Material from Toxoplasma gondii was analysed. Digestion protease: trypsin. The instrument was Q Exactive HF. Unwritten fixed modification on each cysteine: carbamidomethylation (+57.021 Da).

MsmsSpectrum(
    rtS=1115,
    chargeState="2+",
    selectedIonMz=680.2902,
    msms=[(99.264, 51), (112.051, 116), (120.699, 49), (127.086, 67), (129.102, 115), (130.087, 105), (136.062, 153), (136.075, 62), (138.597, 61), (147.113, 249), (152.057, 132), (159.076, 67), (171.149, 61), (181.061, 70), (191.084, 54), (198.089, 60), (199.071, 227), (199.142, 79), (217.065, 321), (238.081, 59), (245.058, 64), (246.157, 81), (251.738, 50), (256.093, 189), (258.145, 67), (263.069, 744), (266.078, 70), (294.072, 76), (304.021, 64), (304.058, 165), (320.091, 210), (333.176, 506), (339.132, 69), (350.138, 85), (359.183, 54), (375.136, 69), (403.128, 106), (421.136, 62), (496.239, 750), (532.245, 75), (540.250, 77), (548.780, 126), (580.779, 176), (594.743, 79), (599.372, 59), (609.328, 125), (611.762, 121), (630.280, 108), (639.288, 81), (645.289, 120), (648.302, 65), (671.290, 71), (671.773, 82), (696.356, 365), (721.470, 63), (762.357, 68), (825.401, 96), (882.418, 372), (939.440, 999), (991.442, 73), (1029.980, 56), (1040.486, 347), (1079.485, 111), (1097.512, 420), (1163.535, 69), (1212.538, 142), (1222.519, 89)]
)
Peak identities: [(147.113, "y1"), (333.176, "y3"), (496.239, "y4"), (609.328, "y5"), (696.356, "y6"), (825.401, "y7"), (882.418, "y8"), (939.440, "y9"), (1040.486, "y10"), (1097.512, "y11"), (1212.538, "y12"), (263.069, "b2"), (320.091, "b3"), (421.136, "b4"), (129.102, "y1-H2O"), (130.087, "y1-NH3"), (258.145, "y2-H2O"), (540.250, "y11-H2O^2+"), (199.071, "b2-CH4SO"), (245.058, "b2-H2O"), (256.093, "b3-CH4SO"), (403.128, "b4-H2O"), (671.290, "precursor-H2O^2+"), (671.773, "precursor-NH3^2+"), (159.076, "internal GT"), (136.075, "imm(Y)")]
ID: M(ox)N(deam)GTGGESIYGEK
Posterior probability: 0.99
Modifications: oxidation on M1 and deamidation on N2
Formula: C55H86N14O24S
Mass error: -0.1 ppm
Cleavages seen: 11 of 12
Protein's organism: Toxoplasma gondii